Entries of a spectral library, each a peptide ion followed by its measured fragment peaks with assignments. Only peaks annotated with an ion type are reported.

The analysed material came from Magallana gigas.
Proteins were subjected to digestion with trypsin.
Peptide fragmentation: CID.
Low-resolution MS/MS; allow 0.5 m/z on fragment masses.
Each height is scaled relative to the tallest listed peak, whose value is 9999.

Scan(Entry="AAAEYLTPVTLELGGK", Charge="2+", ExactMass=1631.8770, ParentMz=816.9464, mz_array=[913.6,1014.6,914.6,1127.7,720.4,619.3,1015.6,807.9,702.3,1128.7,1290.8,506.2,1291.8,703.5,721.5,717.5,591.4,620.3,601.3,692.4,503.3,916.5,374.4,343.3,1259.6,488.3,1109.8,1372.7,507.2,616.4,718.6,917.6], intensity_array=[9999,7792,3635,3083,2993,2881,2837,2759,2754,1387,1114,759,742,712,668,654,561,484,474,427,371,346,316,305,276,258,255,251,222,208,205,170], ion=["y9","y10","y9 iso1","y11","b7","b6","y10 iso1","prec-H2O 2+","b7-H2O","y11 iso1","y12","b5","y12 iso1","b7-H2O iso1","b7 iso1","y7","a6","b6 iso1","b6-H2O","a7","y5","b9","y4","b4","b12","b5-H2O","y11-H2O","b13","b5 iso1","y6","y7 iso1","b9 iso1"])
How sure: 99%

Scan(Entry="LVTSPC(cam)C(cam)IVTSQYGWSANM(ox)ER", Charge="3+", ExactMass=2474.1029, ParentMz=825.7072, mz_array=[723.4,565.3,966.4,755.6,636.3,877.1,772.9,1030.5,1038.2,909.4,931.5,1086.8,967.4,1131.6,673.0,932.5,1129.6], intensity_array=[9999,5861,5459,4479,3659,3211,3175,2958,2792,2318,2273,2114,1937,1713,1529,1373,984], ion=["y6 or y12 2+","y4","y8","b13 2+","y5","b15 2+","y13 2+","b9","y17 2+","y7","b8","b19 2+","y8 iso1","b10","y11 2+","b8 iso1","y9"])
How sure: 99%

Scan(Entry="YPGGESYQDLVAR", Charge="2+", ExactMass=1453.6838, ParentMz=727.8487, mz_array=[646.5,719.1,701.6,951.4,1194.4,1195.5,458.3,997.4,573.3,864.5,998.5], intensity_array=[9999,8173,3342,2418,2229,1673,1614,1578,1088,1088,837], ion=["y12 2+","prec-H2O 2+","y6","y8","y11","y11 iso1","y4","b9","y5 or b6-H2O","y7","b9 iso1"])
How sure: 99%

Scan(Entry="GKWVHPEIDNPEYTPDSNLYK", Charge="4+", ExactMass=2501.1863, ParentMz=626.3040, mz_array=[702.1,556.4,589.0,836.4,783.5,834.2,522.8,418.8,937.4,468.5,837.5,1100.5,1101.5,608.3,938.5,739.4,882.5,637.4], intensity_array=[9999,6357,5161,4680,3313,3003,2934,2802,2180,1847,1730,851,569,568,489,319,270,215], ion=["b12 2+","b14 3+","b10 2+","y7","b13 2+","b14 2+ or b7","b13 3+ or b9-H2O 2+","y7 2+","y8","b12 3+","y7 iso1","y9","y9 iso1","b5","y8 iso1","y6","b15 2+","b11 2+"])
How sure: 99%